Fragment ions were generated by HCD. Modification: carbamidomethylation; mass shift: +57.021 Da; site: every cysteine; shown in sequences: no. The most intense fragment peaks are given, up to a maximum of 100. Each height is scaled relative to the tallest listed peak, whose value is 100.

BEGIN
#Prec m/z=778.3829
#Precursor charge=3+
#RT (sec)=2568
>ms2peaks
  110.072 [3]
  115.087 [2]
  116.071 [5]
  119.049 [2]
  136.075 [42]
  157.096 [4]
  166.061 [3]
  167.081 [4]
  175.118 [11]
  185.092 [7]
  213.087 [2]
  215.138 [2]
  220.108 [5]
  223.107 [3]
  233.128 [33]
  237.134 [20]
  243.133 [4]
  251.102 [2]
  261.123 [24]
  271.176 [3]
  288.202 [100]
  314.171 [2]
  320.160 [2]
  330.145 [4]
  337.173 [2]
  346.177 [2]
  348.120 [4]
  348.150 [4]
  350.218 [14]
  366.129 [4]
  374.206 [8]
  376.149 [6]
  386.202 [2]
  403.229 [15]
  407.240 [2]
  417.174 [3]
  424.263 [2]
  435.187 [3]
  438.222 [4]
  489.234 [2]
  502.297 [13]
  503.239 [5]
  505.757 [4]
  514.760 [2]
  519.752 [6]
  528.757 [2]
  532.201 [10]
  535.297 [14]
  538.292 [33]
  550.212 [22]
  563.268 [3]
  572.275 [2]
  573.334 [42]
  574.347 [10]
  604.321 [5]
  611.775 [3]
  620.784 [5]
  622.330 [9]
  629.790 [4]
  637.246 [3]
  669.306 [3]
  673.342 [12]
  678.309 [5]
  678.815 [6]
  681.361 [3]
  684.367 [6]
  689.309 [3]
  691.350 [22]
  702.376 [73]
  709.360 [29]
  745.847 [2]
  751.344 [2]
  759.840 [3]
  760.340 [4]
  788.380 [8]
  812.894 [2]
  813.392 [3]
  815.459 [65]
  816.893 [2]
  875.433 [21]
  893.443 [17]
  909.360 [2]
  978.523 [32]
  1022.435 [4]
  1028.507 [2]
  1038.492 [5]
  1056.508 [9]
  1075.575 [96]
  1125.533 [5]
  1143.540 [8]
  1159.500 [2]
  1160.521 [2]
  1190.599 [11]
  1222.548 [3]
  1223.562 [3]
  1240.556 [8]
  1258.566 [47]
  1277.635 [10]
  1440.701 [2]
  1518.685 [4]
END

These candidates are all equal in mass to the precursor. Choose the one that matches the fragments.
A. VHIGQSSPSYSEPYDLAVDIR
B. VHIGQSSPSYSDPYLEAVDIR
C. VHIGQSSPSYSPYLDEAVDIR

Candidate B: VHIGQSSPSYSDPYLEAVDIR.

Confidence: 99%
What each peak is: 110.07 -> immonium H, 136.08 -> immonium Y, 157.10 -> internal SP-CO, 167.08 -> internal SP-H2O, 175.12 -> y1, 185.09 -> internal SP, 213.09 -> internal DP, 215.14 -> internal LE-CO, 223.11 -> internal SY-CO, 233.13 -> internal PY-CO, 237.13 -> b2, 243.13 -> internal LE, 251.10 -> internal SY, 261.12 -> internal PY, 271.18 -> y2-NH3, 288.20 -> y2, 314.17 -> internal LEA, 346.18 -> b7-H2O^2, 348.12 -> internal YSD-H2O, 350.22 -> b3, 366.13 -> internal YSD, 374.21 -> internal PYL, 376.15 -> internal DPY, 386.20 -> y3-NH3, 403.23 -> y3, 407.24 -> b4, 435.19 -> internal SPSY, 438.22 -> b9-H2O^2, 489.23 -> internal DPYL, 502.30 -> y4, 519.75 -> b10-H2O^2, 528.76 -> b10^2, 535.30 -> b5, 538.29 -> y9^2, 550.21 -> internal PSYSD, 563.27 -> b11-H2O^2, 572.28 -> b11^2, 573.33 -> y5, 604.32 -> b6-H2O, 620.78 -> b12-H2O^2, 622.33 -> b6, 629.79 -> b12^2, 669.31 -> b13-H2O^2, 678.31 -> b13^2, 678.82 -> b13^2 13C, 681.36 -> a7, 684.37 -> y6-H2O, 691.35 -> b7-H2O, 702.38 -> y6, 709.36 -> b7, 759.84 -> b14^2, 760.34 -> b14^2 13C, 812.89 -> y14^2, 813.39 -> y14^2 13C, 815.46 -> y7, 875.43 -> b9-H2O, 893.44 -> b9, 978.52 -> y8, 1028.51 -> a10, 1038.49 -> b10-H2O, 1056.51 -> b10, 1075.58 -> y9, 1125.53 -> b11-H2O, 1143.54 -> b11, 1190.60 -> y10, 1240.56 -> b12-H2O, 1258.57 -> b12, 1277.64 -> y11, 1440.70 -> y12, 1518.69 -> b14